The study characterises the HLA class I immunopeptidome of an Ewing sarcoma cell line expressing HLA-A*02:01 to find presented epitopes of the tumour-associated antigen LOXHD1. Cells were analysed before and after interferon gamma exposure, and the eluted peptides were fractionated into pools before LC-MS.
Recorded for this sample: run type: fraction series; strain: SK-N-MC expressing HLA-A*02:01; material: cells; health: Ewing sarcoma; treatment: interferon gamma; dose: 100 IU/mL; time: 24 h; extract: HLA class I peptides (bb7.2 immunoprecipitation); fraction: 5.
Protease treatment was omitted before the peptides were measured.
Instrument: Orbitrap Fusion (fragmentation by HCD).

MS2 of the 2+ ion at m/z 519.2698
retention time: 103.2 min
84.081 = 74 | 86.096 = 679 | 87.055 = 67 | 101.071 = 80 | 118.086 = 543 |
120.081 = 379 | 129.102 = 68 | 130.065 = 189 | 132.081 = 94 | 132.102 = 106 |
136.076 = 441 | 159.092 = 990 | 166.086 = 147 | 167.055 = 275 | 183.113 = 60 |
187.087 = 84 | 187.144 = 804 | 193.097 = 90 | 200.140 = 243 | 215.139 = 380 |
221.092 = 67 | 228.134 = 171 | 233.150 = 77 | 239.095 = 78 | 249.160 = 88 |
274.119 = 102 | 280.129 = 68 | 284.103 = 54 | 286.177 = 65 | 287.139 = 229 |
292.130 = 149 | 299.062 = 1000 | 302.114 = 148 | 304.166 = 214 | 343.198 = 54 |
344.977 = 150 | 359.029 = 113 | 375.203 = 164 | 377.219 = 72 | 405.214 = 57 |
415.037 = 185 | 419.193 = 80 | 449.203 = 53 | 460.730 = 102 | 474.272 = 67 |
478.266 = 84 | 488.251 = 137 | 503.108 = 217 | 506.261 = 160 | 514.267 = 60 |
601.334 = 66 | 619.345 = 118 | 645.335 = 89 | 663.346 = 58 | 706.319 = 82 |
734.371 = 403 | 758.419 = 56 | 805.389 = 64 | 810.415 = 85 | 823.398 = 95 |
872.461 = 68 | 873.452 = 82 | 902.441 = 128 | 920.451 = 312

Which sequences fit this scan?
TLAGYIDWV (0.99)

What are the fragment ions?
* 86.096 = Imm-L/I
* 118.086 = y1
* 136.076 = Imm-Y
* 159.092 = Imm-W
* 187.144 = a2
* 193.097 = internal GY-CO
* 215.139 = b2
* 221.092 = internal GY
* 274.119 = internal DW-CO
* 286.177 = b3
* 292.130 = internal AGY
* 302.114 = internal DW
* 304.166 = y2
* 343.198 = b4
* 405.214 = internal LAGY
* 419.193 = y3
* 449.203 = internal GYID
* 478.266 = a5
* 488.251 = b5-H2O
* 506.261 = b5
* 514.267 = y4-H2O
* 601.334 = b6-H2O
* 619.345 = b6
* 734.371 = b7
* 805.389 = y7-H2O
* 823.398 = y7
* 902.441 = b8-H2O
* 920.451 = b8